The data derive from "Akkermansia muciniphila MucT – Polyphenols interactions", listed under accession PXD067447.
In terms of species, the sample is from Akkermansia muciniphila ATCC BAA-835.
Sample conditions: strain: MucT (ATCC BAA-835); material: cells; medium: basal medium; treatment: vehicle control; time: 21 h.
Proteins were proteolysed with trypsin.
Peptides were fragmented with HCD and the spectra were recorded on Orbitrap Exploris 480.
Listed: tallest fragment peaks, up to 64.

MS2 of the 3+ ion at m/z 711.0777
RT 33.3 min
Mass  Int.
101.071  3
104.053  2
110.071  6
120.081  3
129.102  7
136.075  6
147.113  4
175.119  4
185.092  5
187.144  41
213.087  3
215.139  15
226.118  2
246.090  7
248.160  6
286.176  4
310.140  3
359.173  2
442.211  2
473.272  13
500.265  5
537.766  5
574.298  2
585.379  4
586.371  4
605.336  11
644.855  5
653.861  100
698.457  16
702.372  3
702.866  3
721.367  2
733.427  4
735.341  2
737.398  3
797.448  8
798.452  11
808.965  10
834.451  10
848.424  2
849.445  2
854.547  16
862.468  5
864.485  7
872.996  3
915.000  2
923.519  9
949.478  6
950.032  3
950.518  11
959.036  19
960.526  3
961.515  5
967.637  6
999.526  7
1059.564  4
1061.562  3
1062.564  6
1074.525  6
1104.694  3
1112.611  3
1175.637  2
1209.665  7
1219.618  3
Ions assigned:
  175.119 y1 +R
  698.457 y6
  854.547 y8 +GV
  967.637 y9 +I
  1104.694 y10 +H
  808.965 y15++
  872.996 y16++ +Q
  923.519 y17++ +T
  959.036 y18++ +A
  215.139 b2 +TI
  286.176 b3 +A
  864.485 y16-NH3++
  915.000 y17-NH3++
  950.032 y18-H2O++
  950.518 y18-NH3++
  187.144 a2
  101.071 imm. Q
  110.071 imm. H
Proposed peptides:
1. TIATQGNLNNHIGVPLSILR 0.90
Formula: C93H159N29O28
Theoretical neutral mass: 2130.1909 Da
Precursor error: +9.5 ppm
Cleavages seen: 9 of 19
Protein: UDP-N-acetylmuramoyl-tripeptide--D-alanyl-D-alanine ligase (murF, B2UPL4)
Species: Akkermansia muciniphila
Measured neutral mass: 2130.211 Da
Residues the ladder does not order: T1-I2, G6-N10, G13-V14, P15-L19